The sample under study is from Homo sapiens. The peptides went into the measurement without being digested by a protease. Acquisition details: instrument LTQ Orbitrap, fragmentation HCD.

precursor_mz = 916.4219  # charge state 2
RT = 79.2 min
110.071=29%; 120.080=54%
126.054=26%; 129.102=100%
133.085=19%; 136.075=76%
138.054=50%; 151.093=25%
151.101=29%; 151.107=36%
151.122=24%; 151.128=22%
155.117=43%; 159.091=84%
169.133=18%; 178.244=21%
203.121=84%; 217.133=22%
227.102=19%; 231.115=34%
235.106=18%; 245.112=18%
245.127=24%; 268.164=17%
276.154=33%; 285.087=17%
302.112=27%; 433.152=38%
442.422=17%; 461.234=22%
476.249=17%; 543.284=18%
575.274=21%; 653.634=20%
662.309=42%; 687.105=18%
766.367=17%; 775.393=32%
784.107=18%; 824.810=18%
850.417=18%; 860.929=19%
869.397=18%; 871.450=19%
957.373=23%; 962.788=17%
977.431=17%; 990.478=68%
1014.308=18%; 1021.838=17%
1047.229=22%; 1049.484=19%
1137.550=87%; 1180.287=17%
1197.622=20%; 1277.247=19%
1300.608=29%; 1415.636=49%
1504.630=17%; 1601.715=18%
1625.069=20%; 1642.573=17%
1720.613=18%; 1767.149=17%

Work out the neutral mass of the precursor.
A neutral mass of 1830.829 Da follows from (m/z − 1.00728) × 2.

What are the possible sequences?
{"VMWDYFSQLSNNAKE": "near certain"}

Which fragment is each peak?
- imm F, 120.080
- imm Y, 136.075
- imm W, 159.091
- a2+, 203.121
- b2+, 231.115
- y2+, 276.154
- int. MWD, 433.152
- y4+, 461.234
- int. FSQL, 476.249
- y5+, 575.274
- y6+, 662.309
- y7+, 775.393
- y9+, 990.478
- y10+, 1137.550
- y11+, 1300.608
- y12+, 1415.636
- y13+, 1601.715

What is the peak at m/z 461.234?
At m/z 461.234: y4+, corresponding to the last 4 residues (NAKE), charge 1+.

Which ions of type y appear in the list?
y2, y4, y5, y6, y7, y9, y10, y11, y12 and y13.